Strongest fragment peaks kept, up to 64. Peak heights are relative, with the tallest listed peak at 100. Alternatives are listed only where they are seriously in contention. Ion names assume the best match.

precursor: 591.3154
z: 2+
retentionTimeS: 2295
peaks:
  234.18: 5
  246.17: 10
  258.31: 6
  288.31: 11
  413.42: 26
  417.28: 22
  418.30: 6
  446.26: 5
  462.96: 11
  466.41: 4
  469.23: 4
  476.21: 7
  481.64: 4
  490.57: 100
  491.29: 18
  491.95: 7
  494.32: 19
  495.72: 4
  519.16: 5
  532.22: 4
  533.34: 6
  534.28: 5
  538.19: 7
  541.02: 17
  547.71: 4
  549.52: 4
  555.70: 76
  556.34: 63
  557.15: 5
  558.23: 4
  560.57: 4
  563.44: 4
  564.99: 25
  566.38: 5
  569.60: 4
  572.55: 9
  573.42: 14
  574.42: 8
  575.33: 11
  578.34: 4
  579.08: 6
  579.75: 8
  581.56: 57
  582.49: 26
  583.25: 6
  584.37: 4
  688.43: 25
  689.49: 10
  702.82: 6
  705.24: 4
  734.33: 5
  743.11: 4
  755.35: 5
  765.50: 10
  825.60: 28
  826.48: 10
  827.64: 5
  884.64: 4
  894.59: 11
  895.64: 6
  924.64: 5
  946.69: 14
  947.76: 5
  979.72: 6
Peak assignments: 825.60 is y7, 413.42 is y7++, 688.43 is y6, 417.28 is y3, 494.32 is b5, 575.33 is b6-H2O, 894.59 is b9, 462.96 is y8++, 288.31 is y2, 826.48 is y7 M+1, 689.49 is y6 M+1, 765.50 is b8, 418.30 is y3 M+1, 258.31 is b3, 895.64 is b9 M+1, 924.64 is y8, 466.41 is a5, 532.22 is y4
Putative peptide: SGLVHVGDELR
ID confidence: 99%
Modifications: none; Calculated monoisotopic mass: 1180.6200 Da; Mass error: -3.2 ppm; Bond coverage: 6 of 10; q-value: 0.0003; Taxon: Mus musculus; Residues the ladder does not order: S1-L3, V6-G7, L10-R11

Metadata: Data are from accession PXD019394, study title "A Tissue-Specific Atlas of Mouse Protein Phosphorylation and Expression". Organism: Mus musculus. Sample details: run type: fraction series; material: brain; extract: whole proteome, in-gel tryptic digest; fraction: 6. The peptides result from digestion with trypsin. Acquired on LTQ Orbitrap with CID. Fragments were measured at unit resolution, so match them within 0.5 m/z.